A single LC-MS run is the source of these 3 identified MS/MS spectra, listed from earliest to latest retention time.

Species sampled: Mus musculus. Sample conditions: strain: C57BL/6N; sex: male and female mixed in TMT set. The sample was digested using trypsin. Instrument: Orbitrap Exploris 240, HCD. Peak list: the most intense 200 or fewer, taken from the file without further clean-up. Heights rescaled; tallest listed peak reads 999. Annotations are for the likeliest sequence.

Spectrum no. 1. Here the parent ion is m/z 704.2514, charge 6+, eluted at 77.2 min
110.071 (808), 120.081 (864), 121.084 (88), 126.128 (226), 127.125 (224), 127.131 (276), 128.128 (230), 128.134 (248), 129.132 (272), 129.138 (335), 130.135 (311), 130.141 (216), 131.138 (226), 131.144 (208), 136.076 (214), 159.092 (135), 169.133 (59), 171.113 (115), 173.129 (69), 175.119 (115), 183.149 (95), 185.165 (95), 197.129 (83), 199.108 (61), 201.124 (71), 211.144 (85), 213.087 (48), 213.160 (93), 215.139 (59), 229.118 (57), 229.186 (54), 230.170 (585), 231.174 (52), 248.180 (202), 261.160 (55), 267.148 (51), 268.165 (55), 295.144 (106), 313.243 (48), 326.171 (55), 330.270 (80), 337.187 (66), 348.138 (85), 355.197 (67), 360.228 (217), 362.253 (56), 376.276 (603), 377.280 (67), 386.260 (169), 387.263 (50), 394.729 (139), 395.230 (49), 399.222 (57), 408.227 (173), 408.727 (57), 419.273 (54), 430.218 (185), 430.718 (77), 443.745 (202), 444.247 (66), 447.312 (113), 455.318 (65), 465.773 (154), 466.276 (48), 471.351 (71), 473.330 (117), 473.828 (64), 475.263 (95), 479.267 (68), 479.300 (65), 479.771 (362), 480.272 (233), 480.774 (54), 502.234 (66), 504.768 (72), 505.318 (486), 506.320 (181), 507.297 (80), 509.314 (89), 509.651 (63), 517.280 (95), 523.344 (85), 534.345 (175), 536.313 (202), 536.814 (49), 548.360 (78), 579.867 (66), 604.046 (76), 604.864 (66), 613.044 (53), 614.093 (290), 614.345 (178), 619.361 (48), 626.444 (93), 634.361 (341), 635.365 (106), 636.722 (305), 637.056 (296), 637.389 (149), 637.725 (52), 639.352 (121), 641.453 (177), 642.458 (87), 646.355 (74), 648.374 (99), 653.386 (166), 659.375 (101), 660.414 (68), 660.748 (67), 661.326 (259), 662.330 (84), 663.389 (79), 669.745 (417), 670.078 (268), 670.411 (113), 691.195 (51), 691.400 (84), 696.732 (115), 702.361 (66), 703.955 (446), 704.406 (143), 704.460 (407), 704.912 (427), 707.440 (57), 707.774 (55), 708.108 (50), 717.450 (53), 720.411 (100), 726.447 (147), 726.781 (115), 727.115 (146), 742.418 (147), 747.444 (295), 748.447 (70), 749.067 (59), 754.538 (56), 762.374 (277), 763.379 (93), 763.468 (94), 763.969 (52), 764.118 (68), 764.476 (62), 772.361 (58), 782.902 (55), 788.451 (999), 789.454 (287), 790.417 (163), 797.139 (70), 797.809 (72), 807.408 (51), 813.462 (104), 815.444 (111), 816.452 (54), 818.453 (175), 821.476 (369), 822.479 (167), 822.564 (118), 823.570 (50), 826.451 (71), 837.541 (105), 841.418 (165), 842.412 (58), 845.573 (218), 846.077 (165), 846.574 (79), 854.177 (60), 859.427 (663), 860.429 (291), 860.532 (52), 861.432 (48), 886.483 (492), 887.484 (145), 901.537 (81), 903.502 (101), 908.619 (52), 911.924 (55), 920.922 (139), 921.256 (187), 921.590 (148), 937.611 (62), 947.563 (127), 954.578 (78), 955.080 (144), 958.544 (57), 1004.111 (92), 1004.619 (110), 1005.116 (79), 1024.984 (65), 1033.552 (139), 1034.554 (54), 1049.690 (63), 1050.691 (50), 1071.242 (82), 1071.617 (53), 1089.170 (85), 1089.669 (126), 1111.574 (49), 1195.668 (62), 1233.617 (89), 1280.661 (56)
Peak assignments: 110.07 imm H, 120.08 imm F, 121.08 imm F 13C, 126.13 reporter ion, 127.13 reporter ion, 127.13 reporter ion, 128.13 reporter ion, 128.13 reporter ion, 129.13 reporter ion, 129.14 reporter ion, 130.14 reporter ion, 130.14 reporter ion, 131.14 reporter ion, 131.14 reporter ion, 136.08 imm Y, 175.12 y1+, 230.17 tag ion, 231.17 tag ion 13C, 268.17 internal-PLG, 355.20 internal-PLGS, 430.22 y8++, 430.72 y8++ 13C, 475.26 y4+, 479.77 b6++, 480.27 b6++ 13C, 480.77 b6++ 13C2, 502.23 internal-PLGSM[+15.9949], 509.31 b9+++, 509.65 b9+++ 13C, 536.31 b7++, 536.81 b7++ 13C, 613.04 b12+++, 636.72 b13+++, 637.06 b13+++ 13C, 637.39 b13+++ 13C2, 637.73 b13+++ 13C3, 641.45 internal-GLIK[+229.1629], 642.46 internal-GLIK[+229.1629] 13C, 653.39 b3+, 661.33 y6+, 662.33 y6+ 13C, 669.75 b14+++, 670.08 b14+++ 13C, 670.41 b14+++ 13C2, 707.44 b15+++, 707.77 b15+++ 13C, 708.11 b15+++ 13C2, 726.45 b16+++, 726.78 b16+++ 13C, 727.12 b16+++ 13C2, 762.37 y7+, 763.38 y7+ 13C, 763.47 b9++, 763.97 b9++ 13C, 764.48 b9++ 13C2, 821.48 b5+, 822.48 b5+ 13C, 837.54 internal-PK[+229.1629]PTLA, 841.42 y8-H2O+, 859.43 y8+, 860.43 y8+ 13C, 861.43 y8+ 13C2, 920.92 b19+++, 921.26 b19+++ 13C, 921.59 b19+++ 13C2, 954.58 b13++, 955.08 b13++ 13C, 1004.11 b14++, 1004.62 b14++ 13C, 1005.12 b14++ 13C2, 1071.62 b7+, 1089.17 b16++, 1089.67 b16++ 13C
Match: [+229.1629]-YIFPAHLPK[+229.1629]PTLAVIGLIK[+229.1629]PLGSM[+15.9949]VPTGETQAR isolated at M+1
Estimated confidence: very likely
Next best: nothing close
PTMs: a TMT 6/10/11-plex tag on the N-terminus, a TMT 6/10/11-plex tag on K9, a TMT 6/10/11-plex tag on K19 and oxidation on M24
Molecular formula: C188[13C]12H327N44[15N]3O49S
Calculated mass: 4218.4575 Da
Bonds covered: 16 of 32
Protein match: Flavin-containing monooxygenase 1 (Fmo1, P50285)
Protein positions: 355-387

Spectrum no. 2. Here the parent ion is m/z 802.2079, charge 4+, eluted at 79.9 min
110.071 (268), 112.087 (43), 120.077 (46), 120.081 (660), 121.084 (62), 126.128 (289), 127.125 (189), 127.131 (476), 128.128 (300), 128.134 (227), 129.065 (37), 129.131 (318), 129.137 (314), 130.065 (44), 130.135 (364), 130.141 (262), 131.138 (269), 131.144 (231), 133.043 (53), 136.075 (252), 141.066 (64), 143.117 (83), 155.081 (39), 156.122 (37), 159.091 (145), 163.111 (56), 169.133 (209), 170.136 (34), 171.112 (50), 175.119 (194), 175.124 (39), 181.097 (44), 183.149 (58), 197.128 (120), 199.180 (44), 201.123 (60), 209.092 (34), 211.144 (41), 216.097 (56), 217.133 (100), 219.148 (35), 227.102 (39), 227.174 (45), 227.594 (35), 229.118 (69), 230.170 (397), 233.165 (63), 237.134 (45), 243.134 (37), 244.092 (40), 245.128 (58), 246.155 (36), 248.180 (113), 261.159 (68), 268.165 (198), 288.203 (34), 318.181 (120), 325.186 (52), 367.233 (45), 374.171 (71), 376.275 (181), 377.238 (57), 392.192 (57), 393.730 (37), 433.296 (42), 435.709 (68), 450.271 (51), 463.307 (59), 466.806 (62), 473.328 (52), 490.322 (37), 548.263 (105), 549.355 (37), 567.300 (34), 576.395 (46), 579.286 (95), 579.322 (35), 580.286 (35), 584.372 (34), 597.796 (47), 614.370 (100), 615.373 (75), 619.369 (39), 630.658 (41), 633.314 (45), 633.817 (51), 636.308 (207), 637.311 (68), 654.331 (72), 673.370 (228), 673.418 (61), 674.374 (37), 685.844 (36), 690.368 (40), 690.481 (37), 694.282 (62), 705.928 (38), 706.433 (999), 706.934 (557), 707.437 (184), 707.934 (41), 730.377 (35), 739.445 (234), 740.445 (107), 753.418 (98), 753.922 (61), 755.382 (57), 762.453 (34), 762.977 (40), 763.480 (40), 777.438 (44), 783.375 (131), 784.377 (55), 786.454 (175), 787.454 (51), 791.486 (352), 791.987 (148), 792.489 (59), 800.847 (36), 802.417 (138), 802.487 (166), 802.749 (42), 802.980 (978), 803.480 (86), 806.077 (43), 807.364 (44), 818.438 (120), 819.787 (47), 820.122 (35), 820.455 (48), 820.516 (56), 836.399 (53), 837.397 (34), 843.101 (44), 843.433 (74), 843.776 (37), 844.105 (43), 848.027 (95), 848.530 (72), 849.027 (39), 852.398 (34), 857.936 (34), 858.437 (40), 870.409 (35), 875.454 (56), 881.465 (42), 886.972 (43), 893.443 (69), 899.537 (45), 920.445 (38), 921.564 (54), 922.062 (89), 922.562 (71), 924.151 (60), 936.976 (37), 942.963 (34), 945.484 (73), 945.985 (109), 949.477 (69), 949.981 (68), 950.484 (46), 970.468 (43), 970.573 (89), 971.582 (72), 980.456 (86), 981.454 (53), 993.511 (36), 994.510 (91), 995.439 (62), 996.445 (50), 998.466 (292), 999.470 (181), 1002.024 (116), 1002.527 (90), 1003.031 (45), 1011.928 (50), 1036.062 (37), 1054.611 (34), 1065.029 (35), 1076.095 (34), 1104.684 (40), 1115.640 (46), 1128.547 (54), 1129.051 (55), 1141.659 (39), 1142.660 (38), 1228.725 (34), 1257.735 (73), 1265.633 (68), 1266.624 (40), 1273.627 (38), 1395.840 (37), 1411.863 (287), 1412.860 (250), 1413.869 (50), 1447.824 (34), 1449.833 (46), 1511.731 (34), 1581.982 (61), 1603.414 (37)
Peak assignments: 110.07 imm H, 112.09 imm R-NH3, 120.08 imm F, 121.08 imm F 13C, 126.13 reporter ion, 127.13 reporter ion, 127.13 reporter ion, 128.13 reporter ion, 128.13 reporter ion, 129.13 reporter ion, 129.14 reporter ion, 130.14 reporter ion, 130.14 reporter ion, 131.14 reporter ion, 131.14 reporter ion, 143.12 internal-VA-CO, 169.13 internal-PV-CO, 170.14 internal-PV-CO 13C, 171.11 internal-VA, 175.12 y1+, 183.15 internal-IP-CO, 197.13 internal-PV, 201.12 internal-SL, 211.14 internal-IP, 216.10 internal-SQ, 217.13 internal-PF-CO, 229.12 internal-VE, 230.17 tag ion, 233.17 internal-FL-CO, 237.13 b2+, 245.13 internal-PF, 261.16 internal-FL, 268.17 internal-PVA, 288.20 y2+, 318.18 internal-AVF, 325.19 internal-QPV, 367.23 internal-PVAV, 392.19 b7++, 435.71 b8++, 548.26 b10++, 579.29 b5+, 580.29 b5+ 13C, 584.37 y9++, 597.80 b11++, 633.31 b12++, 633.82 b12++ 13C, 636.31 b6+, 637.31 b6+ 13C, 673.42 internal-PFAK[+229.1629], 706.43 y11++, 706.93 y11++ 13C, 707.44 y11++ 13C2, 707.93 y11++ 13C3, 739.45 y7+, 740.45 y7+ 13C, 755.38 a7+, 762.98 y12++, 763.48 y12++ 13C, 783.38 b7+, 784.38 b7+ 13C, 791.49 y13++, 791.99 y13++ 13C, 792.49 y13++ 13C2, 848.03 y14++, 848.53 y14++ 13C, 849.03 y14++ 13C2, 852.40 b8-H2O+, 870.41 b8+, 921.56 y15++, 922.06 y15++ 13C, 922.56 y15++ 13C2, 970.47 a9+, 980.46 b9-H2O+, 981.45 b9-H2O+ 13C, 998.47 b9+, 999.47 b9+ 13C, 1104.68 y19++, 1265.63 b12+, 1411.86 y11+, 1412.86 y11+ 13C, 1413.87 y11+ 13C2, 1603.41 p++
Match: HVNVEGFSQPVAVFLGIPFAK[+229.1629]PPLGSLR
Estimated confidence: near certain
Next best: nothing close
PTMs: a TMT 6/10/11-plex tag on K21
Molecular formula: C149[13C]4H238N37[15N]O37
Calculated mass: 3204.8015 Da
Bonds covered: 18 of 27
Protein match: Carboxylesterase 1F (Ces1f, Q91WU0)
Protein positions: 37-64

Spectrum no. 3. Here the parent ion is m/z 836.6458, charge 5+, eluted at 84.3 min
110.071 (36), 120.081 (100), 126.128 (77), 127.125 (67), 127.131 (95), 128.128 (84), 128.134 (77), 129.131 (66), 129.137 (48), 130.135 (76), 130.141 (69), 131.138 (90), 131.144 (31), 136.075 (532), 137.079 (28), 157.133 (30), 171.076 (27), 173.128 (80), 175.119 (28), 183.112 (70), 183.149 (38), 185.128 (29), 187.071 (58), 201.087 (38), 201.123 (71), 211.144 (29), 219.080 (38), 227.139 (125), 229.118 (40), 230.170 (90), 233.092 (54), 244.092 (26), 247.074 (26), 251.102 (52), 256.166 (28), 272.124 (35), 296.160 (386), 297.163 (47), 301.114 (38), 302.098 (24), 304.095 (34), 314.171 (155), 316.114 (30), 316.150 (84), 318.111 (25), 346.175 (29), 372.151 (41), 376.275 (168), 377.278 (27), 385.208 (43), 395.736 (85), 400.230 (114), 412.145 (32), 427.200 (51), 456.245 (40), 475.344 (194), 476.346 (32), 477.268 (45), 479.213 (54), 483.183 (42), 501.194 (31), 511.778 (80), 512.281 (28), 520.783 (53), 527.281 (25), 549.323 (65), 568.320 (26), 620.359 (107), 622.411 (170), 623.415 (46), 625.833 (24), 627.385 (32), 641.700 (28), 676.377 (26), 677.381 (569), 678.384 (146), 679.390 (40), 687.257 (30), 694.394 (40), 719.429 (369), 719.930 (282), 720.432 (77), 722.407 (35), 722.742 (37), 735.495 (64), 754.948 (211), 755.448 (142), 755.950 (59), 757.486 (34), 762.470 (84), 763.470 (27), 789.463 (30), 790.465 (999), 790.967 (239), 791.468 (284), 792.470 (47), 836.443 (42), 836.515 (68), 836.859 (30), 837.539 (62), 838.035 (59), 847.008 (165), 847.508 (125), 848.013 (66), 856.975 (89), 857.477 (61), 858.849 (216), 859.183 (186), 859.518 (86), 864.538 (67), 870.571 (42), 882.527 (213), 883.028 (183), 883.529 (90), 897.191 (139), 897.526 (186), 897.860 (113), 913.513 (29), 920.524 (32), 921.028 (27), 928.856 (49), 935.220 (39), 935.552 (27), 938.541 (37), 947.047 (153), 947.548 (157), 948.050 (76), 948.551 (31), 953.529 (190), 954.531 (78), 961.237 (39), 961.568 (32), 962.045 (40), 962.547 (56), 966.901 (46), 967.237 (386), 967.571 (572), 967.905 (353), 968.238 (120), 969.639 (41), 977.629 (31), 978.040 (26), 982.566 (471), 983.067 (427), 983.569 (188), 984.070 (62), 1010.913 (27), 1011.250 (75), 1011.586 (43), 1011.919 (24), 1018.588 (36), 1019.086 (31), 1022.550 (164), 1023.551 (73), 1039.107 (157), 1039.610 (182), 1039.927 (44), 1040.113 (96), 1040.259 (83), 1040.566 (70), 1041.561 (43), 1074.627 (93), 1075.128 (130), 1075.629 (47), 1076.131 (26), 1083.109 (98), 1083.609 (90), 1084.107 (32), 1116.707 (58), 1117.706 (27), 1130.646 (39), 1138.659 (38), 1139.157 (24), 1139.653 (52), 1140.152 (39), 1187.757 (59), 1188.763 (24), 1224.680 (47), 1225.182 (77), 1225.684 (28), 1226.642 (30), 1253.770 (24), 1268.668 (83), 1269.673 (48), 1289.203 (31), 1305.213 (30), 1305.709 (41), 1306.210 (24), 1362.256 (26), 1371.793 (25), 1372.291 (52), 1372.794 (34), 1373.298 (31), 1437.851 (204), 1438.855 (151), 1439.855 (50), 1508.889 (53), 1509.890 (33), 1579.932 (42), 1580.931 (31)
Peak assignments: 110.07 imm H, 120.08 imm F, 126.13 reporter ion, 127.13 reporter ion, 127.13 reporter ion, 128.13 reporter ion, 128.13 reporter ion, 129.13 reporter ion, 129.14 reporter ion, 130.14 reporter ion, 130.14 reporter ion, 131.14 reporter ion, 131.14 reporter ion, 136.08 imm Y, 137.08 imm Y 13C, 157.13 internal-AI-CO, 173.13 internal-SL-CO, 175.12 y1+, 183.11 internal-SL-H2O, 185.13 internal-AI, 187.07 internal-GE, 201.09 internal-AE, 201.12 internal-SL, 229.12 internal-LD, 230.17 tag ion, 233.09 internal-YS-H2O, 244.09 internal-DQ, 251.10 internal-YS, 256.17 internal-AIA, 272.12 internal-AEA, 296.16 internal-IAE-H2O, 297.16 internal-IAE-H2O 13C, 301.11 internal-GDQ, 302.10 internal-EGD, 314.17 internal-IAE, 316.11 internal-GEE, 316.15 internal-SLD, 372.15 internal-GDQA, 385.21 internal-AIAE, 400.23 y3+, 477.27 internal-LYSL, 479.21 internal-YSLD, 549.32 b3+, 620.36 b4+, 627.39 y8++, 677.38 b5+, 678.38 b5+ 13C, 679.39 b5+ 13C2, 719.43 y10++, 719.93 y10++ 13C, 720.43 y10++ 13C2, 754.95 y11++, 755.45 y11++ 13C, 755.95 y11++ 13C2, 757.49 y4+, 762.47 a6+, 763.47 a6+ 13C, 790.47 b6+, 791.47 b6+ 13C, 792.47 b6+ 13C2, 836.44 p^5, 847.01 y13++, 847.51 y13++ 13C, 848.01 y13++ 13C2, 870.57 y5+, 882.53 y14++, 883.03 y14++ 13C, 883.53 y14++ 13C2, 938.54 y15-NH3++, 947.05 y15++, 947.55 y15++ 13C, 948.05 y15++ 13C2, 948.55 y15++ 13C3, 953.53 b7+, 954.53 b7+ 13C, 969.64 y6+, 982.57 y16++, 983.07 y16++ 13C, 983.57 y16++ 13C2, 984.07 y16++ 13C3, 1022.55 b8-H2O+, 1023.55 b8-H2O+ 13C, 1039.11 y17++, 1039.61 y17++ 13C, 1040.11 y17++ 13C2, 1040.57 b8+, 1041.56 b8+ 13C, 1074.63 y18++, 1075.13 y18++ 13C, 1075.63 y18++ 13C2, 1076.13 y18++ 13C3, 1116.71 y7+, 1117.71 y7+ 13C, 1138.66 y19++, 1139.16 y19++ 13C, 1139.65 y19++ 13C2, 1140.15 y19++ 13C3, 1224.68 y21++, 1225.18 y21++ 13C, 1225.68 y21++ 13C2, 1253.77 y8+, 1268.67 b10+, 1269.67 b10+ 13C, 1289.20 y22++, 1437.85 y10+, 1438.86 y10+ 13C, 1439.86 y10+ 13C2, 1508.89 y11+, 1509.89 y11+ 13C, 1579.93 y12+, 1580.93 y12+ 13C
Match: [+229.1629]-ATFAGLYSLDM[+15.9949]GEEGDQAIAEALAAPSHFVLK[+229.1629]PQR isolated at M+1
Estimated confidence: very likely
Next best: nothing close
PTMs: a TMT 6/10/11-plex tag on the N-terminus, oxidation on M11 and a TMT 6/10/11-plex tag on K32
Molecular formula: C181[13C]8H295N45[15N]2O57S
Calculated mass: 4177.1560 Da
Bonds covered: 26 of 34